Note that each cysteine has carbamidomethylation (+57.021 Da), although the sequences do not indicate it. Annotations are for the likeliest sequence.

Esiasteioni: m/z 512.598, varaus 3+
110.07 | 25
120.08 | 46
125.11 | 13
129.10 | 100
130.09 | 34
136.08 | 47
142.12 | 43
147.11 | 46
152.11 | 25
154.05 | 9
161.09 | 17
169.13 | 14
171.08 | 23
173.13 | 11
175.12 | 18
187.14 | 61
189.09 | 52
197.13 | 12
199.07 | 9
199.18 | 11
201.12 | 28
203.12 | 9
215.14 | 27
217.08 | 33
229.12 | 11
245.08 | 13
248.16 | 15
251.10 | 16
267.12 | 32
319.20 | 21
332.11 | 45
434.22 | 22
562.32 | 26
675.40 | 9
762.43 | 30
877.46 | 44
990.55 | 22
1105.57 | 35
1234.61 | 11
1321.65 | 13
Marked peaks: 129.10: y1-H2O, 130.09: y1-NH3, 147.11: y1, 187.14: a2, 197.13: b2-H2O, 215.14: b2, 248.16: y2, 319.20: y3, 332.11: internal-SED, 434.22: y4, 562.32: y5, 675.40: y6, 762.43: y7, 877.46: y8, 990.55: y9, 1105.57: y10, 1234.61: y11, 1321.65: y12
Possible identities:
#1 LTSEDLDSIKDATK (almost certain, 99%)
Modified residues: none
Theoretical neutral mass: 1534.7726 Da
Explained intensity: 53%
Bonds covered: 12 of 13
Observed mass: 1534.772 Da

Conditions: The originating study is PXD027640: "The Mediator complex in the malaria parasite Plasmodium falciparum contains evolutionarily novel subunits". Derived from Plasmodium falciparum 3D7. Recorded for this sample: strain: 3D7; genotype: PfMed31 HA-tagged; treatment: bait: PfMed31-HA. Enzyme used for proteolysis: trypsin. Which instrument? Q Exactive.